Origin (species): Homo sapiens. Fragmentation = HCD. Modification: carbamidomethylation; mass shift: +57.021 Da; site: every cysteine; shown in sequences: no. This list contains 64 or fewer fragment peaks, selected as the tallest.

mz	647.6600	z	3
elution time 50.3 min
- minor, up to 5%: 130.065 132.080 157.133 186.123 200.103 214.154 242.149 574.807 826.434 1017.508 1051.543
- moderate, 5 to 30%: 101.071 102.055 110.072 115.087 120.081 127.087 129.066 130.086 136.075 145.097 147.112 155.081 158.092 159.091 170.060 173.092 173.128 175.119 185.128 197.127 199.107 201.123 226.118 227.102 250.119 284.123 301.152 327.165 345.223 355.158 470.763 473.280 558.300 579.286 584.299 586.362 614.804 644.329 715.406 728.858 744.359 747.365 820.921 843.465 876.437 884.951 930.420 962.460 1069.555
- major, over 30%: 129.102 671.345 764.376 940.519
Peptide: TAQLADLAARGEGESPQAR, probability 0.90
Chemical formula: C79H133N27O30
Theoretical neutral mass: 1939.9712 Da
Cleavages seen: 11 of 18
Organism: Homo sapiens
Neutral mass: 1939.958 Da
Fragment ions:
  101.071 immonium Q
  102.055 immonium E
  145.097 a2
  155.081 b2-18
  158.092 y1-17
  173.092 b2
  175.119 y1
  284.123 b3-17
  301.152 b3
  558.300 y5
  579.286 y11(2+)
  614.804 y12(2+)
  671.345 y13(2+)
  728.858 y14(2+)
  744.359 y7
  764.376 y15(2+)
  820.921 y16(2+)
  876.437 y17-17(2+)
  884.951 y17(2+)
  930.420 y9
  1051.543 b11-17